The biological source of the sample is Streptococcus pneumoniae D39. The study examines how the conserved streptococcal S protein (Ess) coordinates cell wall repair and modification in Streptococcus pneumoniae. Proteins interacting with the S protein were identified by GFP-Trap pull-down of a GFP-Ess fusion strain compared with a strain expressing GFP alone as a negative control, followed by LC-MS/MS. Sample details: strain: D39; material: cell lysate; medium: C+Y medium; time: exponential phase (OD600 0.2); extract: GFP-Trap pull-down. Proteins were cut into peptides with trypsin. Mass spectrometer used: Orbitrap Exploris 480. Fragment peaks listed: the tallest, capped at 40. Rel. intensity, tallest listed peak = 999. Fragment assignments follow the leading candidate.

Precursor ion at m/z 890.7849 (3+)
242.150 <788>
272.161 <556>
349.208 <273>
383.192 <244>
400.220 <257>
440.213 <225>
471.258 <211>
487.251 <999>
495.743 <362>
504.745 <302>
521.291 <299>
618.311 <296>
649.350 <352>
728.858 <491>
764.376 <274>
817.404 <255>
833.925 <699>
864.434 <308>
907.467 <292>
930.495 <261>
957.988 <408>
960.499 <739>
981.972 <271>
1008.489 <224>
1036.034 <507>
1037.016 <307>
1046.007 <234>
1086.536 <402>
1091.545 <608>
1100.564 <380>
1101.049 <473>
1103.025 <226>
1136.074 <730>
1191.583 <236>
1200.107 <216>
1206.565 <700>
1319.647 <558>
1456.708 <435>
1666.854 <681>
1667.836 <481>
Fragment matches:
349.208 → y3
521.291 → y5
649.350 → y6
764.376 → y7
960.499 → y9
1091.545 → y10
1206.565 → y11
1319.647 → y12
1456.708 → y13
728.858 → y13++
1666.854 → y15
833.925 → y15++
907.467 → y16++
957.988 → y17++
1036.034 → y19++
1100.564 → y20++
1136.074 → y21++
1200.107 → y22++
272.161 → b3
400.220 → b4
471.258 → b5
1191.583 → y22-NH3++
383.192 → b4-NH3
242.150 → int(LQ)
440.213 → int(PVDQ)
Candidate: SALQAEGVTFPIHLDMPVDQTATTK
Est. probability: 0.99
Lower-ranked matches: -
Modifications: none; Calculated monoisotopic mass: 2669.3371 Da; Precursor mass error: -1.6 ppm; Explained intensity: 67%; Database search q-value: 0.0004; Protein match: Oligopeptide ABC transporter, oligopeptide-binding protein AliA (aliA, A0A0H2ZNQ3); Taxon: Streptococcus pneumoniae; Residues whose order the peaks leave open: S1-L3, G7-V8, P11-I12, P17-V18, T21-A22, T23-K25